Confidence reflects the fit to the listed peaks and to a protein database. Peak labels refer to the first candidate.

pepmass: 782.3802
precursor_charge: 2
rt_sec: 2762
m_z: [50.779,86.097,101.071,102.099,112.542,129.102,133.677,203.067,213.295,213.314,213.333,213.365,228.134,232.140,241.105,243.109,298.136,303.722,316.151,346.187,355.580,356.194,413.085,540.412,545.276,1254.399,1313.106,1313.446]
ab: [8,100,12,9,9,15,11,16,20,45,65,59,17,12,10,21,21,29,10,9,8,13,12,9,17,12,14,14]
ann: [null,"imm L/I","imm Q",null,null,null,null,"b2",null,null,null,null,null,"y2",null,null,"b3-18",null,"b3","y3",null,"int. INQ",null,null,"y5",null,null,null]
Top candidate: DSINQLNAYAQNGR (75%)

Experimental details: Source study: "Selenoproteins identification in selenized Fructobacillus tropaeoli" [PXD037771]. The material is from Fructobacillus tropaeoli. Conditions of this sample: strain: CRL 2034; material: cell-free extract; medium: MRSf; time: 24 h growth; extract: size-exclusion chromatography selenium peak fraction, trypsin digest. The digest was prepared with trypsin. Note that the data were acquired on Q Exactive HF with HCD fragmentation.